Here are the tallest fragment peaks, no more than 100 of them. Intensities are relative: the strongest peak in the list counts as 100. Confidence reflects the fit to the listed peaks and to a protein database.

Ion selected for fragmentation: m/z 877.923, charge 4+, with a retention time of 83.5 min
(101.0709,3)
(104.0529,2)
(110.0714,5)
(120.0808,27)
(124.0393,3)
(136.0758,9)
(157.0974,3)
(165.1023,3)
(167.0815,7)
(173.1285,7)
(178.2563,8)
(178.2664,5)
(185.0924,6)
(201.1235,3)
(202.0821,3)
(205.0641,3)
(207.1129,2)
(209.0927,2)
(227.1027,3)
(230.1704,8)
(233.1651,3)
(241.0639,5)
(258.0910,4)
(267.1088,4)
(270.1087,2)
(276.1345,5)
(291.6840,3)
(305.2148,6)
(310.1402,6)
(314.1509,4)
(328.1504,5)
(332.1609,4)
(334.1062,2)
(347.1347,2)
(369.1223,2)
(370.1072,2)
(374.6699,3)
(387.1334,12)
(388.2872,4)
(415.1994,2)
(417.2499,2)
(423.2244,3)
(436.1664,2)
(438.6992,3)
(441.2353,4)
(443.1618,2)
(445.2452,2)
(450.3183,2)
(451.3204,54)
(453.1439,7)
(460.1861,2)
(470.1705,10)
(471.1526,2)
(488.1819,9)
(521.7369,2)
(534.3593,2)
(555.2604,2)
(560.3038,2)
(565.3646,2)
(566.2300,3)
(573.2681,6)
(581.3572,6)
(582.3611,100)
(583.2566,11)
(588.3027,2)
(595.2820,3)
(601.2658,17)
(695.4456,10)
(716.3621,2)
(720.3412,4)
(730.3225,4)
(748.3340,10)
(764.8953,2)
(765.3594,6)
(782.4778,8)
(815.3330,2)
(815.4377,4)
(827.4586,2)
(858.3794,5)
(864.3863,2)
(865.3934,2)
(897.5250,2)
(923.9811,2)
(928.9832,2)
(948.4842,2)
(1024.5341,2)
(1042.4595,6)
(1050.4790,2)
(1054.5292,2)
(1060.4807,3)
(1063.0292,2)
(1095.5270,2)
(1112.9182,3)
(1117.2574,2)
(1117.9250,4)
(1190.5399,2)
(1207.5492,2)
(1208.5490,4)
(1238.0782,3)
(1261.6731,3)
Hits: {"C[Carbamidomethyl]PETLFQPSFIGM[Oxidation]ESAGIHETTYNSIMK[TMTpro]": 0.75, "C[Carbamidomethyl]PETLFQPSFIGMESAGIH[Oxidation]ETTYNSIMK[TMTpro]": 0.15}
The site of the modification is ambiguous.
Annotation (best match):
imm Q: 101.0709
imm M: 104.0529
imm H: 110.0714
imm F: 120.0808
imm Y: 136.0758
internal-PS-28: 157.0974
internal-PS-18: 167.0815
internal-SI-28: 173.1285
internal-PS: 185.0924
internal-SI: 201.1235
internal-NS: 202.0821
internal-GM[Oxidation]: 205.0641
internal-PE-18: 209.0927
internal-PE: 227.1027
b2: 258.0910
internal-HE: 267.1088
internal-FQ: 276.1345
y2^2: 291.6840
cleaved tag: 305.2148
internal-PET-18: 310.1402
internal-PSF-18: 314.1509
internal-PET: 328.1504
internal-PSF: 332.1609
internal-GM[Oxidation]E: 334.1062
b3-18: 369.1223
b3: 387.1334
internal-PETL: 441.2353
internal-PSFI: 445.2452
y1: 451.3204
a4: 460.1861
b4-18: 470.1705
b4: 488.1819
a5: 573.2681
y2: 582.3611
b5-18: 583.2566
internal-PETLF: 588.3027
b5: 601.2658
y3: 695.4456
internal-PETLFQ: 716.3621
a6: 720.3412
b6-18: 730.3225
b6: 748.3340
y4: 782.4778
b7-18: 858.3794
b9-18: 1042.4595
b9: 1060.4807
b10: 1207.5492
y8: 1261.6731

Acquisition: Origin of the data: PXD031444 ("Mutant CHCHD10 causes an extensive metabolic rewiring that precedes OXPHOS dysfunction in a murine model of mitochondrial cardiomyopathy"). Sampled organism(s): Mus musculus. Sample details: material: heart. Protease for the digest: trypsin. Measured on Orbitrap Fusion Lumos (HCD).